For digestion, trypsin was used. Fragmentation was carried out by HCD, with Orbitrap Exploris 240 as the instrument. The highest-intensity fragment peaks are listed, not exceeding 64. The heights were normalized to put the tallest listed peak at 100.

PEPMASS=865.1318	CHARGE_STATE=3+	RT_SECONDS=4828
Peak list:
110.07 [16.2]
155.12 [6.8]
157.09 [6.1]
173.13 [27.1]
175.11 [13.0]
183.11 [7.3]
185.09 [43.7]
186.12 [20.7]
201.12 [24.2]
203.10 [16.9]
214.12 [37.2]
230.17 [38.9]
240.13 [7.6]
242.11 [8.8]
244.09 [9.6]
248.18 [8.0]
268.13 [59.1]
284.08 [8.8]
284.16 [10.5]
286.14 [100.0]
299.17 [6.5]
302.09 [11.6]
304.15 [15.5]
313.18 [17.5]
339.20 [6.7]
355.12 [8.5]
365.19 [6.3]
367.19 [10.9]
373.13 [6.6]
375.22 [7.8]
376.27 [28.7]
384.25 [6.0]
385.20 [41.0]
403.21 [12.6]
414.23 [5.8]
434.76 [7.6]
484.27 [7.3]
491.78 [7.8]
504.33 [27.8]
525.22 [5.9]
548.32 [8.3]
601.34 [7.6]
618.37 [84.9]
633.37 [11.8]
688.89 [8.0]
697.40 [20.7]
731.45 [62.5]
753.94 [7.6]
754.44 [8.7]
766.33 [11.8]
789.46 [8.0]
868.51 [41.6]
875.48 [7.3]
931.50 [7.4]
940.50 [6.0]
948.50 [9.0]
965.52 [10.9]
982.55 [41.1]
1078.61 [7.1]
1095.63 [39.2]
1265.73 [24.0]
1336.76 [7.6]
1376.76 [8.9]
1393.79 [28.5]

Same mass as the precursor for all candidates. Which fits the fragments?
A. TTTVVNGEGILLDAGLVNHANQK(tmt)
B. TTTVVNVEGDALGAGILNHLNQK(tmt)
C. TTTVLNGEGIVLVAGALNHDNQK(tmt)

Option B, TTTVVNVEGDALGAGILNHLNQK(tmt).

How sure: 99%
Peak assignments: immonium H = 110.07, TV-CO internal = 173.13, a2+ = 175.11, TV-H2O internal = 183.11, b2-H2O+ = 185.09, VN-CO internal = 186.12, TV internal = 201.12, b2+ = 203.10, VN internal = 214.12, cleaved tag = 230.17, GDA internal = 244.09, EGD-H2O internal = 284.08, b3-H2O+ = 286.14, LGAG internal = 299.17, EGD internal = 302.09, b3+ = 304.15, VVN internal = 313.18, LNH internal = 365.19, EGDA internal = 373.13, a4+ = 375.22, y1+ = 376.27, b4-H2O+ = 385.20, b4+ = 403.21, TVVN internal = 414.23, y5++ = 434.76, b5-H2O+ = 484.27, y6++ = 491.78, y2+ = 504.33, y7++ = 548.32, y3-NH3+ = 601.34, y3+ = 618.37, y9++ = 633.37, y11-NH3++ = 688.89, y11++ = 697.40, y4+ = 731.45, y12++ = 753.94, y12++ 13C = 754.44, y13++ = 789.46, y5+ = 868.51, y15++ = 875.48, y16-NH3++ = 931.50, y6-NH3+ = 965.52, y6+ = 982.55, y7-NH3+ = 1078.61, y7+ = 1095.63, y9+ = 1265.73, y10+ = 1336.76, y11-NH3+ = 1376.76, y11+ = 1393.79